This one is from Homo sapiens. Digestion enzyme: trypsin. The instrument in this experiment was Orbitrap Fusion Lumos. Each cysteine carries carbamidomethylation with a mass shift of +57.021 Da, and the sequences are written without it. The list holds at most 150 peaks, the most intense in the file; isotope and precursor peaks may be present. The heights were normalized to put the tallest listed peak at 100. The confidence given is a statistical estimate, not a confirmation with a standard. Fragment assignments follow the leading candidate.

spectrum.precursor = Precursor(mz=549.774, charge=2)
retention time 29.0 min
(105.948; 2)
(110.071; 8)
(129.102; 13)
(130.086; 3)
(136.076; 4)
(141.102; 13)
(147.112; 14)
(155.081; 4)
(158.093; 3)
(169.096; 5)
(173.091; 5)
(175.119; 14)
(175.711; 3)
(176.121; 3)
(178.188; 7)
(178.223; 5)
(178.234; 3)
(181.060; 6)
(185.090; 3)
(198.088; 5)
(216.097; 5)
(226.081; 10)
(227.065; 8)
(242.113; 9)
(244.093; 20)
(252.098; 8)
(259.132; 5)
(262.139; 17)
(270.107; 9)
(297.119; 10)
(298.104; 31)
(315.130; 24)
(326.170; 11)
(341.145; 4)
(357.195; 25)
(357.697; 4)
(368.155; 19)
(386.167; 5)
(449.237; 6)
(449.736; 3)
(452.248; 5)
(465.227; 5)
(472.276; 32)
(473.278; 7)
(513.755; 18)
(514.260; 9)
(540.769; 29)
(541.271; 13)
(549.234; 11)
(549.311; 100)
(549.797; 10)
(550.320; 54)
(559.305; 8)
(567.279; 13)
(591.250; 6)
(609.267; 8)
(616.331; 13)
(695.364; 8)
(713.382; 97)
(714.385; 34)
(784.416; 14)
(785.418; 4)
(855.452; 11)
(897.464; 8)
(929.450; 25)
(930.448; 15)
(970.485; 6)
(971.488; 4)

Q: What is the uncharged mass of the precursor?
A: First m/z − 1.00728, then × 2: 1097.533 Da.

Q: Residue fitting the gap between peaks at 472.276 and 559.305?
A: The interval measures 87.029 and matches serine (S), residue mass 87.032.

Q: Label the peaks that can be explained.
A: {"147.112": "y1", "262.139": "y2", "472.276": "y4", "559.305": "y5", "616.331": "y6", "713.382": "y7", "357.195": "y7(2+)", "784.416": "y8", "855.452": "y9", "970.485": "y10", "244.093": "b2", "315.130": "b3", "386.167": "b4", "129.102": "y1-H2O", "130.086": "y1-NH3", "226.081": "b2-H2O", "227.065": "b2-NH3", "297.119": "b3-H2O", "298.104": "b3-NH3", "368.155": "b4-H2O", "609.267": "b7-H2O", "216.097": "a2", "540.769": "precursor-H2O(2+)", "141.102": "AP-CO internal", "155.081": "PG internal", "169.096": "AP internal", "185.090": "SP internal", "242.113": "PGS internal", "326.170": "PLD internal", "452.248": "PGSPL internal", "567.279": "PGSPLD internal", "357.697": "y7(2+) M+1", "473.278": "y4 M+1", "541.271": "precursor-H2O(2+) M+1", "714.385": "y7 M+1", "785.418": "y8 M+1", "971.488": "y10 M+1"}

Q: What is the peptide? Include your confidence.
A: QDAAPGSPLDK
Assignment confidence: very high, 99%